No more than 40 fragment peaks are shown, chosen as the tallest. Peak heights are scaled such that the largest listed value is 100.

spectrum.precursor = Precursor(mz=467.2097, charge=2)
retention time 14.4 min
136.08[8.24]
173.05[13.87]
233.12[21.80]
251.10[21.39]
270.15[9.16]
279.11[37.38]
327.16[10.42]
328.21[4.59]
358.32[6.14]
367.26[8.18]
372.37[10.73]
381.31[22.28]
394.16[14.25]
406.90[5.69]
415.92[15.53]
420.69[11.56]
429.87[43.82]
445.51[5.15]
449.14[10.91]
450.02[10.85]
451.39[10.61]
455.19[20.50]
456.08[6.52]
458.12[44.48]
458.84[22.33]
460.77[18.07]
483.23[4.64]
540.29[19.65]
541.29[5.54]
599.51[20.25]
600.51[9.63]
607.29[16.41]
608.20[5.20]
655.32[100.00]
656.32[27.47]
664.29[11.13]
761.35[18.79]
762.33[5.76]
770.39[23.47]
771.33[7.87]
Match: YDDGRGPPG
Confidence: 0.99
Mods: none
Calculated monoisotopic mass: 932.3988 Da
Matched intensity: 67%
Cleavages seen: 8 of 8
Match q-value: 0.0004
Order not fixed by the main ion series: none
Fragment annotation: 173.05 = y2+, 270.15 = y3+, 327.16 = y4+, 483.23 = y5+, 540.29 = y6+, 655.32 = y7+, 770.39 = y8+, 279.11 = b2+, 394.16 = b3+, 607.29 = b5+, 664.29 = b6+, 761.35 = b7+, 381.31 = b7++, 429.87 = b8++, 251.10 = a2+, 458.12 = parent-H2O++, 541.29 = y6+ M+1, 608.20 = b5+ M+1, 656.32 = y7+ M+1, 762.33 = b7+ M+1, 771.33 = y8+ M+1

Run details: Conditions of this sample: run type: standard; material: synthetic tryptic peptide pool. MS/MS on Orbitrap Fusion ETD, fragmentation by CID. MS2 resolution: low (0.5 m/z tolerance). Source: synthetic peptides.